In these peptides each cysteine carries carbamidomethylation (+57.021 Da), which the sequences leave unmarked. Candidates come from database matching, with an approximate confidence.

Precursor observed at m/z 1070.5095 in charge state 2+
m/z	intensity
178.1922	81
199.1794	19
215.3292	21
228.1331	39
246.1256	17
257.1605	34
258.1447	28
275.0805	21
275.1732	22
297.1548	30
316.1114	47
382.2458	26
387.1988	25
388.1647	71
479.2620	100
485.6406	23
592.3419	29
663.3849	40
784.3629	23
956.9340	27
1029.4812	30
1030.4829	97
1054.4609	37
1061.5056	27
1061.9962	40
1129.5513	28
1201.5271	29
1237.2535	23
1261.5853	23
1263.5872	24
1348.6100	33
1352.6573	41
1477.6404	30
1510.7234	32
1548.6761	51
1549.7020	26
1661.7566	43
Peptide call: INCLEGTHEFFEAIGFQK, secure
Molecular formula: C97H142N24O29S
Theoretical neutral mass: 2139.0095 Da
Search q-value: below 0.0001
Protein match: UBX domain-containing protein 6 (UBXN6, Q9BZV1)
Taxon: Homo sapiens
Observed mass: 2139.004 Da
Labelled peaks: 275.1732 y2, 479.2620 y4, 592.3419 y5, 663.3849 y6, 1352.6573 y11, 1510.7234 y13, 956.9340 y16^2, 228.1331 b2, 388.1647 b3, 1054.4609 b9, 1201.5271 b10, 1348.6100 b11, 1477.6404 b12, 1548.6761 b13, 1661.7566 b14, 257.1605 y2-H2O, 258.1447 y2-NH3, 1061.5056 p-H2O^2, 1061.9962 p-NH3^2, 275.0805 internal NC

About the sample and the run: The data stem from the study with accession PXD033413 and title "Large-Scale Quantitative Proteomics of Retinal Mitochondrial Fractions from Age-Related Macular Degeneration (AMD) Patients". Organism of origin: Homo sapiens. Experimental condition: material: retinal pigment epithelium, organelle-enriched fraction; clinical group: early AMD (Minnesota Grading System stage 2). Proteolysis: trypsin. The data come from Orbitrap Fusion Lumos.